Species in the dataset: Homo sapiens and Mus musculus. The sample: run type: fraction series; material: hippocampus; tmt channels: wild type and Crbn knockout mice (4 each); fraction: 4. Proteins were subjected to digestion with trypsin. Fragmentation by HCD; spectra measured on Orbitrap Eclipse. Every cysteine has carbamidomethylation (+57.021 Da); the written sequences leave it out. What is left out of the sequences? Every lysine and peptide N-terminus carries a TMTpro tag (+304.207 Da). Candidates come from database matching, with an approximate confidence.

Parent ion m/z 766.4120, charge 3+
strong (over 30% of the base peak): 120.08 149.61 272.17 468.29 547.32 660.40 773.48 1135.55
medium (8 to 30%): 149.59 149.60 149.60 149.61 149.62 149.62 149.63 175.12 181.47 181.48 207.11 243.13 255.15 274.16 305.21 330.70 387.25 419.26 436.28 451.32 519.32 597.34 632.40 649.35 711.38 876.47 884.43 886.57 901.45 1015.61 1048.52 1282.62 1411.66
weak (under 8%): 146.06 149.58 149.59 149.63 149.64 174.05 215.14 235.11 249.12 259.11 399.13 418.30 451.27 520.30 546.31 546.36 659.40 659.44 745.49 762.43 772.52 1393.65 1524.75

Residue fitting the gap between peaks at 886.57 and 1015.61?
The distance between the peaks is 129.04, which fits the residue mass of glutamate (E), 129.04.

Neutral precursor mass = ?
Taking the proton mass 1.00728 off the m/z and then multiplying by 3 gives 2296.214 Da.

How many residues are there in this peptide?
Number of residues: 16.

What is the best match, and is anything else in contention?
NQLLLEFSFW[+3.9949]NEPVPR
Confidence: highly likely, 90%

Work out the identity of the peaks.
immonium F (120.08), y1 (175.12), internal FS-CO (207.11), internal LE-CO (215.14), internal FS (235.11), internal LE (243.13), y2-NH3 (255.15), y2 (272.17), tag ion (305.21), b1 (419.26), y4-NH3 (451.27), y4 (468.29), a2 (519.32), b2 (547.32), y5 (597.34), a3 (632.40), b3 (660.40), y6 (711.38), a4 (745.49), b4 (773.48), y7-NH3 (884.43), b5 (886.57), y7 (901.45), b6 (1015.61), y8 (1048.52), y9 (1135.55), y10 (1282.62), y11-H2O (1393.65), y11 (1411.66), y12 (1524.75)

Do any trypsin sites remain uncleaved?
There are none.